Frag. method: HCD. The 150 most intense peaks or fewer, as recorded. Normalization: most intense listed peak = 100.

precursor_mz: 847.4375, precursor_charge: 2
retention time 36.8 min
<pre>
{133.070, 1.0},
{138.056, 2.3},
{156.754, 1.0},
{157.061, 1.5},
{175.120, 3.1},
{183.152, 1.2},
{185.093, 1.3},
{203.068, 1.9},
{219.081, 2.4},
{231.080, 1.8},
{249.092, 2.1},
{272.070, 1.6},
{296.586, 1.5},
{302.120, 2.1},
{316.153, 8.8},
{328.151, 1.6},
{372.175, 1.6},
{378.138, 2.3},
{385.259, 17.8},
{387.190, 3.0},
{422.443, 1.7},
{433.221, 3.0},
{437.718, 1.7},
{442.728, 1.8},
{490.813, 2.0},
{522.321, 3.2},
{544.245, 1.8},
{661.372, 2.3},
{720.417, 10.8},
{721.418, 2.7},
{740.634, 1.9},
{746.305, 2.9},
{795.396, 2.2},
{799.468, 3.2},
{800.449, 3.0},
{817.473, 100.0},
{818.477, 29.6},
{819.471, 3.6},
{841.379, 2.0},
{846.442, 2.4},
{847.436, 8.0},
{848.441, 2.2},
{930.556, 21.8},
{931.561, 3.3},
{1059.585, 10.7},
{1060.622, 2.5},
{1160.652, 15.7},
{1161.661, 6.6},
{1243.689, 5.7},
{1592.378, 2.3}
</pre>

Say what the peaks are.
175.120 -> y1, 385.259 -> y3, 522.321 -> y4, 720.417 -> y6, 817.473 -> y7, 930.556 -> y8, 1160.652 -> y10, 203.068 -> b2, 316.153 -> b3, 387.190 -> b4, 799.468 -> y7-H2O, 800.449 -> y7-NH3, 1243.689 -> y11-CH4SO, 746.305 -> b7-H2O, 847.436 -> precursor++, 219.081 -> internal-AM(ox), 231.080 -> internal-M(ox)T-H2O, 249.092 -> internal-M(ox)T, 378.138 -> internal-M(ox)TE, 433.221 -> internal-PPTH, 721.418 -> y6 iso1, 818.477 -> y7 iso1, 931.561 -> y8 iso1, 1161.661 -> y10 iso1

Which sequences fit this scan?
SDIAM(ox)TELPPTHPIR
Confidence: firm
Next best: none in contention

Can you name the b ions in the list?
b2, b3 and b4.

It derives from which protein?
14-3-3 protein epsilon (YWHAE, P62258), residues 156 to 170.

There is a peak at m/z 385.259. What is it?
Assignment for m/z 385.259: y3, i.e. the last 3 residues (PIR), charge 1+.

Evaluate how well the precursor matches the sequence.
By calculation the m/z is 847.4325, which means an error of +5.9 ppm.